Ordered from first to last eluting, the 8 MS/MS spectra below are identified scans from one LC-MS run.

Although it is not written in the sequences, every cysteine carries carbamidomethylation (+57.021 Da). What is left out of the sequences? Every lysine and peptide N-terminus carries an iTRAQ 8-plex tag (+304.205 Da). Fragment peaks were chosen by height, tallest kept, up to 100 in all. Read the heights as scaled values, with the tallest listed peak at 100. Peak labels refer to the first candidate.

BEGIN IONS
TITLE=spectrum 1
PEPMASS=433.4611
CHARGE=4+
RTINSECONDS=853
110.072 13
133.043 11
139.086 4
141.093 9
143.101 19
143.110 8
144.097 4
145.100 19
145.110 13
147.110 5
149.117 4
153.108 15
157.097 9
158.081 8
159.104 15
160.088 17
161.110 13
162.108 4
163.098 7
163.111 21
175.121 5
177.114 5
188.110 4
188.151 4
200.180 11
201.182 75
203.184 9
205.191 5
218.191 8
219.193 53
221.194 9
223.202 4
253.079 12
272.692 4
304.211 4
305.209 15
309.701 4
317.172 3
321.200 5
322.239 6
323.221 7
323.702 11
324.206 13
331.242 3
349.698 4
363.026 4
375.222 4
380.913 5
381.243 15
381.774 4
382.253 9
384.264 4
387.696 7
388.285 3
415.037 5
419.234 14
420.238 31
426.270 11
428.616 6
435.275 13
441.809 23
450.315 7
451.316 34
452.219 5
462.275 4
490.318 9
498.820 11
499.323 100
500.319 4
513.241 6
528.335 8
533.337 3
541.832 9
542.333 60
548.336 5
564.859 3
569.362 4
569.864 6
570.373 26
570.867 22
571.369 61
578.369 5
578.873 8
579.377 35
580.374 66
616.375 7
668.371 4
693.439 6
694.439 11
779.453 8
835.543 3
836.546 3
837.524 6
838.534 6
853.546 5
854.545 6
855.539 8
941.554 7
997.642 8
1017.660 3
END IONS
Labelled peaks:
- 451.316: y(1) +K
- 668.371: y(3) +GC
- 387.696: b(4)^2
- 452.219: b(5)^2 +E
- 110.072: immonium H
- 133.043: immonium C(cam)
Candidate peptides:
#1 HTACECGCK: fairly high
Calculated monoisotopic mass: 1729.8160 Da

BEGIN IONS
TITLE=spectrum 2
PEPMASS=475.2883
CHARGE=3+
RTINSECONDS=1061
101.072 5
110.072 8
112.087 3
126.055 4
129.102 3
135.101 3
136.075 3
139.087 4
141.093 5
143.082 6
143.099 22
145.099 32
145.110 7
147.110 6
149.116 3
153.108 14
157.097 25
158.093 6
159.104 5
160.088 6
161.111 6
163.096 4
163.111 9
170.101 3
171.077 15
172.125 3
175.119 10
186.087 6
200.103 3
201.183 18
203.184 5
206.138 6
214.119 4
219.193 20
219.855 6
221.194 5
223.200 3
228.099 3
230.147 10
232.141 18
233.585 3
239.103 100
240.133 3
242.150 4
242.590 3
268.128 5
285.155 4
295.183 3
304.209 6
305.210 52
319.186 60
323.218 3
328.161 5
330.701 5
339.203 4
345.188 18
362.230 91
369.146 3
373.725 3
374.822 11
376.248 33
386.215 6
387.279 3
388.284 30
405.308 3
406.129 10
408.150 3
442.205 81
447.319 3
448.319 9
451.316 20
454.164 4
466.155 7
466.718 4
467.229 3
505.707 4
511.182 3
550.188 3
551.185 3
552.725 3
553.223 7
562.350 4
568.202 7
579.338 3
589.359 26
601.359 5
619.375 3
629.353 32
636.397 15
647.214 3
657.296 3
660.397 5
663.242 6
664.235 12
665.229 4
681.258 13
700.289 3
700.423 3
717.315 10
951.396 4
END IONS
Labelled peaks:
- 451.316: y(1) +K
- 636.397: y(3) +GQ
- 376.248: b(1) +A
- 589.359: b(3) +VN
- 660.397: b(4) +A
- 562.350: y(2)-NH3
- 619.375: y(3)-NH3
- 447.319: a(2)
- 101.072: immonium Q
- 305.210: whole tag
Candidate peptides:
#1 AVNAQGQK: fairly high
Calculated monoisotopic mass: 1422.8404 Da

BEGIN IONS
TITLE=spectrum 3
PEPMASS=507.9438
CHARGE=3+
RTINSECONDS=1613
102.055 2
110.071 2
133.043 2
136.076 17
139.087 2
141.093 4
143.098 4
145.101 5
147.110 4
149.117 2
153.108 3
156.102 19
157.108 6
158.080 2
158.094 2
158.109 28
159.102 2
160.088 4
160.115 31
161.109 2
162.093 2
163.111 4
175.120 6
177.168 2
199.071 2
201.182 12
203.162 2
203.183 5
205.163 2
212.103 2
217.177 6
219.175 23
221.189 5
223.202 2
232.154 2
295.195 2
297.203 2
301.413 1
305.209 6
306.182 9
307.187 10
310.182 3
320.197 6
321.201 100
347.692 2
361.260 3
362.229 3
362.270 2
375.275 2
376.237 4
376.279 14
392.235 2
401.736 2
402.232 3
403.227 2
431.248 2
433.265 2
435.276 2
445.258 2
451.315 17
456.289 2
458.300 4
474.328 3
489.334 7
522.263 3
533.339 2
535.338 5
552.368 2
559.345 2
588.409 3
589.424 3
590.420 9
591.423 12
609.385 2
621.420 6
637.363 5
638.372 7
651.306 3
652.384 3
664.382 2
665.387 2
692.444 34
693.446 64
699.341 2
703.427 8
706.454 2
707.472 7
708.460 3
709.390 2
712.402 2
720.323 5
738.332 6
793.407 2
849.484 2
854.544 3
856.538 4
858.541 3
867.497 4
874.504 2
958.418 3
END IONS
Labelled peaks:
- 451.315: y(1) +K
- 621.420: y(3) +GL
- 362.229: b(1) +G
- 522.263: b(2) +C
- 651.306: b(3) +E
- 738.332: b(4) +S
- 958.418: b(6) +YG
- 720.323: b(4)-H2O
- 102.055: immonium E
- 133.043: immonium C(cam)
- 136.076: immonium Y
- 305.209: whole tag
Candidate peptides:
#1 GCESYGLK: fairly high
Calculated monoisotopic mass: 1520.8118 Da

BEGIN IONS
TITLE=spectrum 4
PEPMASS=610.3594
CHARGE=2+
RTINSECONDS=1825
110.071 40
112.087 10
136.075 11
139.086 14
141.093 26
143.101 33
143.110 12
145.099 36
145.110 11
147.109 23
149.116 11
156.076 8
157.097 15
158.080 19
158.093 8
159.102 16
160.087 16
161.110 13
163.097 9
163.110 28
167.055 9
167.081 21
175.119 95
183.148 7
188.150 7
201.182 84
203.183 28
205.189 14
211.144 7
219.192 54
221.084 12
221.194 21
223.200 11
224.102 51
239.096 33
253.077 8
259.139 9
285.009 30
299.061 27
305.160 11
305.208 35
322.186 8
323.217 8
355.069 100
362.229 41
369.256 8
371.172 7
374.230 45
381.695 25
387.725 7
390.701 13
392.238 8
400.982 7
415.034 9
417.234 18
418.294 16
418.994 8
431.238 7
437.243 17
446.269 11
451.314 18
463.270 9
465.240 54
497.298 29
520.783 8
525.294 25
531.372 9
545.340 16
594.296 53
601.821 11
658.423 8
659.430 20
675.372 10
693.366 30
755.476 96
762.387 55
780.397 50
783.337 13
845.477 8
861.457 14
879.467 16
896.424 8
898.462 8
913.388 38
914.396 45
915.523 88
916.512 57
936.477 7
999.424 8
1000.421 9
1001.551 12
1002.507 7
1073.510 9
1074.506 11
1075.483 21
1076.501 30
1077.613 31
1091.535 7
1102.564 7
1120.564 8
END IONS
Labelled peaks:
- 175.119: y(1) +R
- 446.269: y(4) +AVT
- 545.340: y(5) +V
- 658.423: y(6) +I
- 755.476: y(7) +P
- 465.240: b(1) +C
- 675.372: b(3) +PI
- 845.477: b(5) +VA
- 158.093: y(1)-NH3
- 259.139: y(2)-NH3
- 437.243: a(1)
- 112.087: immonium R-NH3
Candidate peptides:
#1 CPIVAVTR: fairly high
Calculated monoisotopic mass: 1218.7061 Da

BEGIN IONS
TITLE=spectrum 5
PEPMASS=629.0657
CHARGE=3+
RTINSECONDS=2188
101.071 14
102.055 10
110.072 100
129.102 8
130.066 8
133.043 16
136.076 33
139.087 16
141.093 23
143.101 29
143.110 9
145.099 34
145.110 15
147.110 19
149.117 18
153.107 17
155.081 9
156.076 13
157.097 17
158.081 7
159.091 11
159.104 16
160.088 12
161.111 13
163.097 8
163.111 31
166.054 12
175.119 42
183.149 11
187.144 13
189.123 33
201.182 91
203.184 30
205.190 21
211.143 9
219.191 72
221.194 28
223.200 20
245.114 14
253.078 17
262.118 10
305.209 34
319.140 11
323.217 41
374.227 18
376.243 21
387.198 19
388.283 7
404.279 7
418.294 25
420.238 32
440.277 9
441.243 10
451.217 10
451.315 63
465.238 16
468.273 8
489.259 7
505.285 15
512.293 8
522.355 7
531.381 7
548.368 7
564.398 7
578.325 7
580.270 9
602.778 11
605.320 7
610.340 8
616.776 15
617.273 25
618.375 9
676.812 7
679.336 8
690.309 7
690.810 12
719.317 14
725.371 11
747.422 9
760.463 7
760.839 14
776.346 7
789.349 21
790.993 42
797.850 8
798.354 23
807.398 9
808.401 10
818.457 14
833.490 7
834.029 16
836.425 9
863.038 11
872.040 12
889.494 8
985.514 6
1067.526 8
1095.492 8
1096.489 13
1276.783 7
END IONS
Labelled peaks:
- 451.315: y(1) +K
- 376.243: b(1) +A
- 505.285: b(2) +E
- 618.375: b(3) +L
- 747.422: b(4) +E
- 818.457: b(5) +A
- 889.494: b(6) +A
- 102.055: immonium E
Candidate peptides:
#1 AELEAALKK: fairly high
Calculated monoisotopic mass: 1884.1812 Da

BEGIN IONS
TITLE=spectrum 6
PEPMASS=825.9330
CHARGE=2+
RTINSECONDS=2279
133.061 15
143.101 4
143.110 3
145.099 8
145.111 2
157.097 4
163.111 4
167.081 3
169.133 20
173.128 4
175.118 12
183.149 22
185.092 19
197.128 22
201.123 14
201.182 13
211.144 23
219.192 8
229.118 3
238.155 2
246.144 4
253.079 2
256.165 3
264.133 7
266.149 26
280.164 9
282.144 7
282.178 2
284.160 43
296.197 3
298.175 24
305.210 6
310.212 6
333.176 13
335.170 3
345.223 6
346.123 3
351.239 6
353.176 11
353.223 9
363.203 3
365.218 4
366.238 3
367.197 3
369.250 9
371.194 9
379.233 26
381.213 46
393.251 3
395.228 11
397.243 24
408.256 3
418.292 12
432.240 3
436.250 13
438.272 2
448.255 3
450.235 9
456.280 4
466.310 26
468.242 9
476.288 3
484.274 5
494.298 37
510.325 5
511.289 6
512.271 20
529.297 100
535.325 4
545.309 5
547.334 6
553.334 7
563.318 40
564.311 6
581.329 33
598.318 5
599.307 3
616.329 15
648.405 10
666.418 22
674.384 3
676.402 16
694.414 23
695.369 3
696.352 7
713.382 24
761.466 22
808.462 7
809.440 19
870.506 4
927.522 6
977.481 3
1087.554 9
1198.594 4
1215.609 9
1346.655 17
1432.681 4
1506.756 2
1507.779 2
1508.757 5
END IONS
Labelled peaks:
- 175.118: y(1) +R
- 345.223: y(3) +AV
- 674.384: y(6) +SLE
- 870.506: y(8) +PV
- 927.522: y(9) +G
- 1087.554: y(10) +C
- 1215.609: y(11) +Q
- 436.250: b(1) +M
- 564.311: b(2) +Q
- 977.481: b(6)
- 1198.594: y(11)-NH3
- 599.307: y(11)-H2O^2
- 408.256: a(1)
- 696.352: a(3)
- 305.210: whole tag
Candidate peptides:
#1 MQCGPVSLEAVR: fairly high
Calculated monoisotopic mass: 1649.8536 Da

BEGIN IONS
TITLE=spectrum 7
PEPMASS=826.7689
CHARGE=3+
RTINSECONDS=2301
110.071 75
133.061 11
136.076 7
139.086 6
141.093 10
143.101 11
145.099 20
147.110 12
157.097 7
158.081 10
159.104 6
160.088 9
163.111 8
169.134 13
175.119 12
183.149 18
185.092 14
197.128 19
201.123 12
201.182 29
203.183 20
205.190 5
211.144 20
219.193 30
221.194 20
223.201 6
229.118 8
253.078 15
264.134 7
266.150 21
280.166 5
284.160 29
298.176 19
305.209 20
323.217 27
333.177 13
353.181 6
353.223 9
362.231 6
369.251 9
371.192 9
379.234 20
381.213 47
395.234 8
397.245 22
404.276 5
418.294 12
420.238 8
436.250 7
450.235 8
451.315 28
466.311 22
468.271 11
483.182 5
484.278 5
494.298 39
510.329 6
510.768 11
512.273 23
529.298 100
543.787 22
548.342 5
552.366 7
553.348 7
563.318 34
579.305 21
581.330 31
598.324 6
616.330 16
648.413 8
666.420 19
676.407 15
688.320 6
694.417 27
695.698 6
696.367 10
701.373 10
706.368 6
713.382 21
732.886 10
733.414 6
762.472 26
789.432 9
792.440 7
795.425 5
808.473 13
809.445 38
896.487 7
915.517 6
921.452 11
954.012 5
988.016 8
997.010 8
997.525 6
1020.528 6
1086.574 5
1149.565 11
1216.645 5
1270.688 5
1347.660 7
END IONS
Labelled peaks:
- 451.315: y(1) +K
- 552.366: y(2) +T
- 915.517: y(5) +TDF
- 1216.645: y(8) +TAE
- 362.231: b(1) +G
- 706.368: b(4) +ESQ
- 921.452: b(6) +TN
- 1020.528: b(7) +V
- 1149.565: b(8) +E
Candidate peptides:
#1 GESQTNVEITAETDFTK: fairly high
Calculated monoisotopic mass: 2477.2747 Da

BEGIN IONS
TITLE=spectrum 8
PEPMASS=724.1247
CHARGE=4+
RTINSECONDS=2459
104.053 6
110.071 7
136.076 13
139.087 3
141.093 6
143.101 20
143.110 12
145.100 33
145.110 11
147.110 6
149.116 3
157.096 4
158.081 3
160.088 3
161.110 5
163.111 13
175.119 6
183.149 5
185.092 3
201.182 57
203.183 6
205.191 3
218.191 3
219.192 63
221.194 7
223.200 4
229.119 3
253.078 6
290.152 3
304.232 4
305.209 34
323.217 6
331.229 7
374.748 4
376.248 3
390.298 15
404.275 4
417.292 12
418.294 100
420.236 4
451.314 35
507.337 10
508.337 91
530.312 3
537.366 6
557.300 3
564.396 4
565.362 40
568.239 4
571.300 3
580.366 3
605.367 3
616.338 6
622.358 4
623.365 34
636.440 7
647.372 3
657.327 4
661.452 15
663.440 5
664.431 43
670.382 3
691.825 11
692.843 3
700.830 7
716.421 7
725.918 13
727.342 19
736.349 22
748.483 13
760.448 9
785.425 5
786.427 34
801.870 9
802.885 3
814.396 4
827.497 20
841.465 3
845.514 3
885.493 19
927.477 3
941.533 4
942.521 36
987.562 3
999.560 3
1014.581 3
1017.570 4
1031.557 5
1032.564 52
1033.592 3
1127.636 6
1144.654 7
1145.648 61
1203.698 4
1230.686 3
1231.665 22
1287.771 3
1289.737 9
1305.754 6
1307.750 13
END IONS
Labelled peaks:
- 451.314: y(1) +K
- 564.396: y(2) +I
- 661.452: y(3) +P
- 331.229: y(3)^2
- 748.483: y(4) +S
- 374.748: y(4)^2
- 420.236: b(1) +D
- 557.300: b(2) +H
- 670.382: b(3) +I
- 571.300: b(8)^2
- 657.327: b(10)^2 +DG
- 700.830: b(11)^2 +S
- 736.349: b(12)^2 +A
- 801.870: b(13)^2 +M
- 691.825: b(11)-H2O^2
- 727.342: b(12)-H2O^2
- 104.053: immonium M
- 110.071: immonium H
- 305.209: whole tag
Candidate peptides:
#1 DHIGIEGDDGSAMVEDTVSPIK: fairly high
Calculated monoisotopic mass: 2892.4636 Da

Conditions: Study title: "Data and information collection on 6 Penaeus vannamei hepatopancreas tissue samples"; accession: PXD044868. In terms of species, the sample is from Penaeus vannamei. The sample: material: hepatopancreas; treatment: white spot syndrome virus infection; time: 12 h post infection. The sample was digested using trypsin. Instrument: Q Exactive HF.